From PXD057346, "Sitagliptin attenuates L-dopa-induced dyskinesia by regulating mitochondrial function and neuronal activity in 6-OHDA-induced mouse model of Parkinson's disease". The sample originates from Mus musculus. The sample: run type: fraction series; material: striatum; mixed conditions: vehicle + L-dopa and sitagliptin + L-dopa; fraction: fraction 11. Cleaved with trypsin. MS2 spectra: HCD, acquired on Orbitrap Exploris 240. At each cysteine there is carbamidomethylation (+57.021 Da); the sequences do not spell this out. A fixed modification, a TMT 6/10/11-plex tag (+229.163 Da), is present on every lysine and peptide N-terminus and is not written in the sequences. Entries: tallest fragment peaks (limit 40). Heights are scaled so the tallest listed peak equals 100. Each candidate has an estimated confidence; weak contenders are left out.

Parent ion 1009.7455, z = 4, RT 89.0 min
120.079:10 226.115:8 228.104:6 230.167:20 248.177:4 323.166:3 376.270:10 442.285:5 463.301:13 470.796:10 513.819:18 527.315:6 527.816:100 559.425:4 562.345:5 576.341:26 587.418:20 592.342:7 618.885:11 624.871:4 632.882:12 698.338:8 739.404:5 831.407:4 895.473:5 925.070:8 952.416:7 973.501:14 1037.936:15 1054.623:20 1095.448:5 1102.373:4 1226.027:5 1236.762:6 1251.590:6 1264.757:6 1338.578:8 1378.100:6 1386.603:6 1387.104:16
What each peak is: {"527.816": "b6 2+", "576.341": "b7 2+", "1054.623": "b6", "587.418": "b1", "230.167": "tag ion", "1387.104": "y21 2+ 13C", "1037.936": "y15 2+", "973.501": "y6", "463.301": "y2", "632.882": "b8 2+", "120.079": "F immonium", "376.270": "y1", "470.796": "b5 2+", "698.338": "int. PPQIFN[Deamidated]", "226.115": "int. PQ", "592.342": "y3", "1386.603": "y21 2+", "1236.762": "a8", "1378.100": "y21-NH3 2+", "1251.590": "y8", "1264.757": "b8", "1095.448": "y16 2+", "739.404": "y4", "442.285": "b4 2+", "559.425": "a1", "323.166": "int. PPQ"}
Best hit: KPAQGNPLPPQIFN[Deamidated]GDRYCGDYDSFFESK
Confidence in the match: 95%
Could also be: none found
PTMs: deamidation on N14
Molecular formula: C174[13C]12H274N41[15N]3O54S
Theoretical neutral mass: 4035.0081 Da
Precursor mass error: -13.7 ppm
Bonds covered: 14 of 28
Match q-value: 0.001
Species: Mus musculus
Precursor neutral mass: 4034.953 Da
Residues whose order the peaks leave open: P2-Q4, P9-F13, G15-D21, Y22-D23, S24-F25